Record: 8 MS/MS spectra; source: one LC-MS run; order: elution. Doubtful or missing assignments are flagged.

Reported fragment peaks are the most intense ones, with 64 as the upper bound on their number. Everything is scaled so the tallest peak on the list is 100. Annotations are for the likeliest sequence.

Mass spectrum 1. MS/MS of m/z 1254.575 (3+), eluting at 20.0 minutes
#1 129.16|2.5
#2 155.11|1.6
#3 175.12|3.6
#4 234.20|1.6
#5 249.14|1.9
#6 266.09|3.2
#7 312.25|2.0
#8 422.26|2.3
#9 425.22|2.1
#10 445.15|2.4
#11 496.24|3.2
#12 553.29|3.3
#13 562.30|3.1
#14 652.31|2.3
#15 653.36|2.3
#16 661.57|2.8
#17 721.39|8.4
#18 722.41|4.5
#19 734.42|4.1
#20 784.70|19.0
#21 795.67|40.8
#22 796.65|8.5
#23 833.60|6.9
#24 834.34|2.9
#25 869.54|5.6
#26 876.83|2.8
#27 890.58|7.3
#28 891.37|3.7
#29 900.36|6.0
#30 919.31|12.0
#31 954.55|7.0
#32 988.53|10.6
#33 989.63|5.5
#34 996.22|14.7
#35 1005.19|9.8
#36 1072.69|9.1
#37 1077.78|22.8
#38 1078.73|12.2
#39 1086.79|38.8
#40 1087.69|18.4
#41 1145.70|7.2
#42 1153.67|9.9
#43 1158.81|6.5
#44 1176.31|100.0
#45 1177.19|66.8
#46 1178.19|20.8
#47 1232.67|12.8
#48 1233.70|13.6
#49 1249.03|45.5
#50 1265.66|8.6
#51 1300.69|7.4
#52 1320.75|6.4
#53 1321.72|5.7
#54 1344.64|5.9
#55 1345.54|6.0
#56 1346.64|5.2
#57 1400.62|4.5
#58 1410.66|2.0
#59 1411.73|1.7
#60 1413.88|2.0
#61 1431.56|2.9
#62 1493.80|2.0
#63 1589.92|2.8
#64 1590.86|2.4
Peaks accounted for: y2 +HR 312.25; y4 +AI 496.24; y6 +PQ 721.39; y10 1145.70; y11 +S 1232.67; y14 +PPY 1589.92; y14^2 795.67; y21^3 834.34; y23^2 +GM 1344.64; y25^2 +SS 1431.56; y30^3 1153.67; b8 900.36; b15^2 833.60; b16^2 +N 890.58; b18^2 +Q(+0.98)T 1005.19; b19^2 +Y 1086.79; b22^2 +PPY 1265.66; y16-17^2 919.31; b19-18^2 1077.78; precursor-18^3 1249.03; y6 13C 722.41; y14 13C 1590.86
Proposed peptides: {"SSEPVREDSSGMHHENQ(+0.98)TYPPYSPQAQPQAIHR": 0.15, "SSEPVREDSSGMHHEN(+0.98)QTYPPYSPQAQPQAIHR": 0.10}

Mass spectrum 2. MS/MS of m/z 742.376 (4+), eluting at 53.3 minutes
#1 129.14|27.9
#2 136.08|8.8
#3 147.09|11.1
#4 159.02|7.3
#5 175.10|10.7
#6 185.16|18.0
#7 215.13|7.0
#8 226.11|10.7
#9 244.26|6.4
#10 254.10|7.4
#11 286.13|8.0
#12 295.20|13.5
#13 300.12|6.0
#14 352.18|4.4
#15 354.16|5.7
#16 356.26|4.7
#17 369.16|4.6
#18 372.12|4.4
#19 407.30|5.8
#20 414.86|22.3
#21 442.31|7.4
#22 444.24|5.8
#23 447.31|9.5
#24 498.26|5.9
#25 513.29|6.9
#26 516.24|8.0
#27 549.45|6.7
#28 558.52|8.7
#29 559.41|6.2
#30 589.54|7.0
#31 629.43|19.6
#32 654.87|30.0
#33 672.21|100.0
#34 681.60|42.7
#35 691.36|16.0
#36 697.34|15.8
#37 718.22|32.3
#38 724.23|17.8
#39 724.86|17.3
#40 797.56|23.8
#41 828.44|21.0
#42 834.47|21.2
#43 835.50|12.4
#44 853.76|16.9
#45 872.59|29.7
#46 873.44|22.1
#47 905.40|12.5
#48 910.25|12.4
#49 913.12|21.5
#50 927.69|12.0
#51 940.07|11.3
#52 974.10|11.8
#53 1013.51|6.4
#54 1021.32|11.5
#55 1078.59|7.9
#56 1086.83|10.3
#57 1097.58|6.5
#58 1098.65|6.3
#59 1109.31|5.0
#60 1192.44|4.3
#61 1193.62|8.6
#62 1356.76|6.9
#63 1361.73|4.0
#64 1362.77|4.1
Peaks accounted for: y1 +R 175.10; y4 +NSA 447.31; y6 +ED 691.36; y7 +H 828.44; y7^2 414.86; y12 1361.73; y15^2 +TDK 853.76; y16^2 +L 910.25; y17^2 +K 974.10; y19^2 +PQ 1086.83; y19^3 724.86; y21^3 +FA 797.56; y23^3 +PQ 872.59; b2 +SP 185.16; b3 +S(+79.97) 352.18; b6 +PQF 724.23; b12 1362.77; b18^2 1013.51; b3-98 254.10; b7-98 697.34; b19-98^2 1021.32; precursor-98^4 718.22
Proposed peptides: {"SPS(+79.97)PQFAPQKLTDKPPLLIHEDNSAR": 0.90, "S(+79.97)PSPQFAPQKLTDKPPLLIHEDNSAR": 0.05}
PTMs: phosphorylation on S3 | Theoretical neutral mass: 2965.4699 Da | Explained intensity: 37% | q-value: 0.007 | Source protein: Protein Shroom2 (Shroom2, A2ALU4) | Residues the ladder does not order: S1-P2, P4-Q5, P8-Q9, D13-K14, P15-L18, E21-D22, N23-A25

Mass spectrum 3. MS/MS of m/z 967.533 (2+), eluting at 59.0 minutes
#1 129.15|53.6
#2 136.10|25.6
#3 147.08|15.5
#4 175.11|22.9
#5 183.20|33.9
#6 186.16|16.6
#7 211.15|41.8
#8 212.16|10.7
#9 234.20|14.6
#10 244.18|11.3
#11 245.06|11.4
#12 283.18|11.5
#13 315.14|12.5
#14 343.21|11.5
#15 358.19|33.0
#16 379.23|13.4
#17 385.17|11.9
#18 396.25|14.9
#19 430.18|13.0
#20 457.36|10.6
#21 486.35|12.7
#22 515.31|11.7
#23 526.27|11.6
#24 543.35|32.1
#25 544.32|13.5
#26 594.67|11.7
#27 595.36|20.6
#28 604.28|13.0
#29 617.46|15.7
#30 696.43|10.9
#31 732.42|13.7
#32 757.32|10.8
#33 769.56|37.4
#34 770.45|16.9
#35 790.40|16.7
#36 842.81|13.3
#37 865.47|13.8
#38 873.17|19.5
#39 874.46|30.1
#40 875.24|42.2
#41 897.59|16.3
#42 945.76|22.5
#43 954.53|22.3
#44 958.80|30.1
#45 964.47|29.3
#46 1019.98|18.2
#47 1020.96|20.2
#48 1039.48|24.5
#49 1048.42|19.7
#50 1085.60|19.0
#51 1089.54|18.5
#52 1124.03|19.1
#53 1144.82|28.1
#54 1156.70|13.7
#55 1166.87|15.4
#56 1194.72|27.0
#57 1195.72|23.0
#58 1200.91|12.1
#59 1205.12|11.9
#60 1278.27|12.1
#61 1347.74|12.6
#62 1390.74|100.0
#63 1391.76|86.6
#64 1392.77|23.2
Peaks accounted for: y1 +R 175.11; y3 +PA 343.21; y4 +S 430.18; y6 +SS 604.28; y7 +Q 732.42; y11 1194.72; y13 +PV 1390.74; y14^2 +F 769.56; b2 +GK 186.16; b3 +P 283.18; b4 +I 396.25; b5 +F 543.35; b4-17 379.23; b5-17 526.27; b10-17 1085.60; a5 515.31; y16^2 or a8 874.46; imm Y 136.10; b5 13C 544.32; y11 13C 1195.72; y13 13C 1391.76
Proposed peptides: {"GKPIFPVYSLVQSSSPAR via the M+1 peak": 0.98}
PTMs: none | Theoretical neutral mass: 1932.0469 Da | Explained intensity: 40% | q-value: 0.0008 | Source protein: Ankyrin repeat domain-containing protein SOWAHB (Sowahb, Q8BZW2) | Residues the ladder does not order: G1-K2, P6-V7, Y8-V11, P16-A17

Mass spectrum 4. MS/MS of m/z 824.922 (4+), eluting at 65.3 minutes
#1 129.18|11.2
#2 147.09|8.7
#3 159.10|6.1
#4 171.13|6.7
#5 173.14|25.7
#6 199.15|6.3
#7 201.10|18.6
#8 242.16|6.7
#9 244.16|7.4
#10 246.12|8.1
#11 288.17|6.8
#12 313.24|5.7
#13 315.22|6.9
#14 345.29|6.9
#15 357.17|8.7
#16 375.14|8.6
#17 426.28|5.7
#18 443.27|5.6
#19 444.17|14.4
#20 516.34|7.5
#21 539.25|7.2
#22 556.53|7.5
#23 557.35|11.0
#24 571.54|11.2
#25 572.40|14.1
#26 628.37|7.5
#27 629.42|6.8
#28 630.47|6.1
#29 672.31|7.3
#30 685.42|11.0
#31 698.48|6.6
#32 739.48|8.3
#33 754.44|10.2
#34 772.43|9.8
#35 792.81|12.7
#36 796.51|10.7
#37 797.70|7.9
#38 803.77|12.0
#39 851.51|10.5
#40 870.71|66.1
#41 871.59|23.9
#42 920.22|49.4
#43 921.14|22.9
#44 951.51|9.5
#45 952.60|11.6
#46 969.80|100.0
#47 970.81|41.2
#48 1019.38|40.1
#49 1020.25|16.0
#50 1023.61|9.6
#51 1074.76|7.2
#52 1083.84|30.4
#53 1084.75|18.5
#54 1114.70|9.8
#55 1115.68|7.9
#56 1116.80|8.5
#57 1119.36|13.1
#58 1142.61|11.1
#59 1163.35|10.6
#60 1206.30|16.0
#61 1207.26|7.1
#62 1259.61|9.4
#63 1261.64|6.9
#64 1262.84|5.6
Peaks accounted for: y1 +K 147.09; y2 +V 246.12; y3 +V 345.29; y5 +QV 572.40; y10 1142.61; y15^2 870.71; y16^2 +V 920.22; y17^2 +V 969.80; y18^2 +V 1019.38; y19^2 +E 1083.84; y20^2 +A 1119.36; y22^2 +SS 1206.30; b2 +TV 201.10; b3 +N 315.22; b4 +E 444.17; b5 +L 557.35; b6 +Q 685.42; b7 +S 772.43; b8^2 +L 443.27; b12 1259.61; y1-18 129.18; y19-18^2 1074.76; b5-18 539.25; b7-18 754.44; a2 or y3^2 173.14
Proposed peptides: {"TVNELQSLSSAEVVVPRDQTPDENDQVVVK via the M+1 peak": 0.85}
PTMs: none | Theoretical neutral mass: 3294.6579 Da | Explained intensity: 56% | Source protein: Insulin-like growth factor 2 mRNA-binding protein 3 (Igf2bp3, Q9CPN8) | Residues the ladder does not order: T1-V2, P16-T20, P21-D25, Q26-V27

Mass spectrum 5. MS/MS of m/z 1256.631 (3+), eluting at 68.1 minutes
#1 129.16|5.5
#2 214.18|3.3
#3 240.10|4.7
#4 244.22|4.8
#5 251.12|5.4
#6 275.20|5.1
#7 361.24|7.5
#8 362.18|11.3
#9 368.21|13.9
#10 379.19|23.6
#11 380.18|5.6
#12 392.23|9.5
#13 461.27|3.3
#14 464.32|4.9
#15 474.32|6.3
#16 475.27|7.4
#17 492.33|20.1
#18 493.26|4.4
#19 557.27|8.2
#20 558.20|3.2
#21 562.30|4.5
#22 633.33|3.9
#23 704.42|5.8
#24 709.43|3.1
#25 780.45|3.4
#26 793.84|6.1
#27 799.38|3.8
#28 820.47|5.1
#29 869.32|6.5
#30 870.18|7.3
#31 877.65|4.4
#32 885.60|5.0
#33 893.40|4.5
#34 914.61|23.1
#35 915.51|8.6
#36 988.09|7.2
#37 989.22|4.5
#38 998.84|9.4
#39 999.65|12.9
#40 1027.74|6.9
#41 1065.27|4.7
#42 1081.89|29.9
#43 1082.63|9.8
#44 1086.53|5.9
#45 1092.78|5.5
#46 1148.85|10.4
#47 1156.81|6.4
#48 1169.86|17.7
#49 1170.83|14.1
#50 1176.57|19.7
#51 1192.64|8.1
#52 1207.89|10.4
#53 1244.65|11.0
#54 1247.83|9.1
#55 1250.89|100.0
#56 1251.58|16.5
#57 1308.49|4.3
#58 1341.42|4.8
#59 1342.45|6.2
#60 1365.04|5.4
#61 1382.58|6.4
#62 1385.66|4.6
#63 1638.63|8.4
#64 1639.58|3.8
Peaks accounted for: y3 +GAK 275.20; y5 +SV 461.27; y6 +T 562.30; y7 +A 633.33; y8 +A 704.42; y10 +PI 914.61; y11 +L 1027.74; y12 +Q(+0.98) 1156.81; y18^2 870.18; y20^2 +MK 999.65; y23^2 +PSD 1148.85; y24^2 +S 1192.64; y34^3 1176.57; b3 +QIH 379.19; b4 +L 492.33; y1-18 129.16; y25-18^2 1247.83; b3-18 361.24; b3-17 362.18; b4-18 474.32; b4-17 475.27; a2 214.18; a4 464.32; y32^2 or b15-17 1638.63; precursor-18^3 1250.89; b3 13C 380.18; b4 13C 493.26; y10 13C 915.51
Proposed peptides: {"QIHLPYFGQTAQSPSDMKPDGNAQQ(+0.98)LPIAATSVGAK": 0.35, "QIHLPYFGQ(+0.98)TAQSPSDMKPDGNAQQLPIAATSVGAK": 0.15, "QIHLPYFGQTAQSPSDMKPDGN(+0.98)AQQLPIAATSVGAK": 0.10, "QIHLPYFGQTAQ(+0.98)SPSDMKPDGNAQQLPIAATSVGAK": 0.10}

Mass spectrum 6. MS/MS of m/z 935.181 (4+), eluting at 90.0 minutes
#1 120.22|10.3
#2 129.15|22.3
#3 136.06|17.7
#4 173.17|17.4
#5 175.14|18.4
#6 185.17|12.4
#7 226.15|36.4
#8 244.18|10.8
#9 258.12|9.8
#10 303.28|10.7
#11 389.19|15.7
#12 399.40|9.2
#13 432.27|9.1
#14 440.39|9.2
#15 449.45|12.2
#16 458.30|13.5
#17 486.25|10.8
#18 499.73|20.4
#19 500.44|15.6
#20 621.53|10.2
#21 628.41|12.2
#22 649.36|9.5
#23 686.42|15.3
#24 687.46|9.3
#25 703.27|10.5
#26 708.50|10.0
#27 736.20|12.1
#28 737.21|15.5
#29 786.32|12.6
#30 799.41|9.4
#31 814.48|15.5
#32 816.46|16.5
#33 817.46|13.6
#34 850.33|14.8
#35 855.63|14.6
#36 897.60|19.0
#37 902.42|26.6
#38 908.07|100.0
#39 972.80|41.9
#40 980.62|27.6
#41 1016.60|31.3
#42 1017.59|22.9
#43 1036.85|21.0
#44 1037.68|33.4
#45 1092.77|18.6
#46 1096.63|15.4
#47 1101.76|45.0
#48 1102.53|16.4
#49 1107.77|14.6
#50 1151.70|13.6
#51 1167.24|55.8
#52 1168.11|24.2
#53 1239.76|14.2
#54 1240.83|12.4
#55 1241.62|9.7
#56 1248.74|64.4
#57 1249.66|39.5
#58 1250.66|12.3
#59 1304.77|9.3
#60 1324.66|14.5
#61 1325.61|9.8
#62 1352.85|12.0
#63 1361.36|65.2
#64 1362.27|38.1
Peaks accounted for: y1 +R 175.14; y2 +K 303.28; y3 +E 432.27; y5 +FE 708.50; y10 1324.66; y16^2 1036.85; y17^2 +E 1101.76; y18^2 +M 1167.24; y19^2 +Y 1248.74; y21^2 +PQ 1361.36; y21^3 908.07; b4 458.30; b6 +LD 686.42; b7 +Q 814.48; b9 +TT 1016.60; b11^2 +PQ 621.53; b10-17 1096.63; a2 173.17; imm F 120.22; imm Y 136.06; b9 13C 1017.59; y10 13C 1325.61
Proposed peptides: {"SLKELDQTTPQYMENMEQVFEQCQQFEEKR via the M+1 peak": 0.85}
PTMs: none | Theoretical neutral mass: 3735.6855 Da | Explained intensity: 45% | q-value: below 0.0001 | Source protein: Protein kinase C and casein kinase substrate in neurons protein 2 (Pacsin2, Q9WVE8) | Residues the ladder does not order: S1-E4, L5-D6, P10-Q11, N15-F20, E21-Q25, F26-E27

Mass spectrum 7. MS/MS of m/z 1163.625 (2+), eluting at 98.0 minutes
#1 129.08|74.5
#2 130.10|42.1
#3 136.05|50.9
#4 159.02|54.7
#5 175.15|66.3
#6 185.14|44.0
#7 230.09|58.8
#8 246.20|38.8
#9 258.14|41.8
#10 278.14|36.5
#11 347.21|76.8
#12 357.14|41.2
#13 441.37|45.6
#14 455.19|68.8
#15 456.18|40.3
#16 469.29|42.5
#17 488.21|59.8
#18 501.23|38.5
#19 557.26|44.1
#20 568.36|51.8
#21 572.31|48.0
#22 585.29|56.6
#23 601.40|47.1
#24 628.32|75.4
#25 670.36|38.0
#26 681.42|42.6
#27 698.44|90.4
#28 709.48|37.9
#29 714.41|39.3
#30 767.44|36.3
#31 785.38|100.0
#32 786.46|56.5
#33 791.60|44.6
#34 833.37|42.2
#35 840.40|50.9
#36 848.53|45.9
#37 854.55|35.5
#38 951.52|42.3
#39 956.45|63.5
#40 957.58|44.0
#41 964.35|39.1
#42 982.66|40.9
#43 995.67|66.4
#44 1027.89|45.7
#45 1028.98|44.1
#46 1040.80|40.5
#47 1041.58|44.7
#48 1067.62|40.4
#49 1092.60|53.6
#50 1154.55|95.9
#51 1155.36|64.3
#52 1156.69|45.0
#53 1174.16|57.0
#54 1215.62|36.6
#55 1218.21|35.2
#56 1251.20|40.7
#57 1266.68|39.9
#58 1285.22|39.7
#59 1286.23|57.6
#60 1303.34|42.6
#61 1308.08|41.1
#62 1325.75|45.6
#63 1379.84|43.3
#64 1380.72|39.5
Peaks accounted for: y2 +VK 246.20; y4 +NQ 488.21; y5 +L 601.40; y6 +L 714.41; y18^2 1041.58; b5 585.29; b6 +L 698.44; b7 +S 785.38; y1-18 129.08; b7-18 767.44; imm W 159.02; b7 13C 786.46
Proposed peptides: {"KDQNVLSPVNCWNLLLNQVK via the M+1 peak": 0.90}
PTMs: none | Theoretical neutral mass: 2324.2311 Da | Explained intensity: 22% | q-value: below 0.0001 | Source protein: SLIT-ROBO Rho GTPase-activating protein 2 (Srgap2, Q91Z67) | Residues the ladder does not order: K1-D2, Q3-V5, P8-L14, N17-Q18, V19-K20

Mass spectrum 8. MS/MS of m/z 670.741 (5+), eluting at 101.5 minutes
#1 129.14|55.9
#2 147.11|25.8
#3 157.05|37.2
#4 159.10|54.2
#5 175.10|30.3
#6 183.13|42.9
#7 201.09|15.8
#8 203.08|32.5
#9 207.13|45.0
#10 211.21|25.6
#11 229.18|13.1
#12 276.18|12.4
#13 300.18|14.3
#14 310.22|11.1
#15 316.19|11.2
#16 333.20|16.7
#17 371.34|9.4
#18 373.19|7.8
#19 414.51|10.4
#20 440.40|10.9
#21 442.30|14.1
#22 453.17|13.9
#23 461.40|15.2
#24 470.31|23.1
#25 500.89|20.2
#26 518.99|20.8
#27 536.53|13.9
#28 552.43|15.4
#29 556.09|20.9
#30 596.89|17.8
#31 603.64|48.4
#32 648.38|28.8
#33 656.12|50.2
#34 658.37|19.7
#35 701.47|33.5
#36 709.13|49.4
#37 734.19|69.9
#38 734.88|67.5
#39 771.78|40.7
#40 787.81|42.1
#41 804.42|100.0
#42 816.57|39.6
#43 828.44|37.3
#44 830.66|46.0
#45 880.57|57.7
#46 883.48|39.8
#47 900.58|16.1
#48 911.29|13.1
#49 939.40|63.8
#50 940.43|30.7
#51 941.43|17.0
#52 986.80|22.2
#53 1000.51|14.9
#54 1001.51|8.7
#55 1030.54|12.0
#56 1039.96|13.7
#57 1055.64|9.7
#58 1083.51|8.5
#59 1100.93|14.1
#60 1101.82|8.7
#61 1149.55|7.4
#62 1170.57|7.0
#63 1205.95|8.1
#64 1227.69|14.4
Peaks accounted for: y1 +K 147.11; y2 +W 333.20; y4^2 +FA 276.18; y5 +P 648.38; y8 +HSQ 1000.51; y8^2 500.89; y9^2 +A 536.53; y15^2 830.66; y16^3 +K 596.89; y18^2 +AL 986.80; y18^3 658.37; y19^3 +E 701.47; y20^2 +V 1100.93; y20^3 734.19; y21^3 +I 771.78; y22^2 +P 1205.95; y22^3 804.42; b2 +SD 203.08; b8 939.40; b8^2 470.31; b9^2 +P 518.99; b10 +I 1149.55; y1-18 129.14; y2-17 316.19; a2 175.10; imm W 159.10; b8 13C 940.43; y8 13C 1001.51
Proposed peptides: {"SDWEHVGQPIVEALKEISSATAHSQPFAWK via the M+1 peak": 0.99}
PTMs: none | Theoretical neutral mass: 3347.6575 Da | Explained intensity: 49% | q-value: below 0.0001 | Source protein: Gem (Nuclear organelle) associated protein 4 (Gemin4, Q6P6L6) | Residues the ladder does not order: S1-D2, W3-Q8, A13-L14, E16-T21, H23-Q25, F27-A28

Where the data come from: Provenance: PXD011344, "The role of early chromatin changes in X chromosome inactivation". Source organism: Mus musculus. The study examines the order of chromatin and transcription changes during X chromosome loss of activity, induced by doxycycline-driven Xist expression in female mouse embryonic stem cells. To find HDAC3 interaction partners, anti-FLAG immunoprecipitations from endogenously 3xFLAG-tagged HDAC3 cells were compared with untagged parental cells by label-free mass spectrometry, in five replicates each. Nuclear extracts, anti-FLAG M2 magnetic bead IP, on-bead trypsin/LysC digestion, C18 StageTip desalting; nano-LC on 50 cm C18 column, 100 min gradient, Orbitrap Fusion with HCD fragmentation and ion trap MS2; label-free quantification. Sample conditions: strain: TX1072 female embryonic stem cell line or derived clone; material: embryonic stem cell nuclear extract; extract: anti-FLAG immunoprecipitation, on-bead digest. The digest was prepared with trypsin. Mass spectrometer: Orbitrap Fusion. Fragmentation method: HCD. Low-resolution MS/MS; allow 0.5 m/z on fragment masses.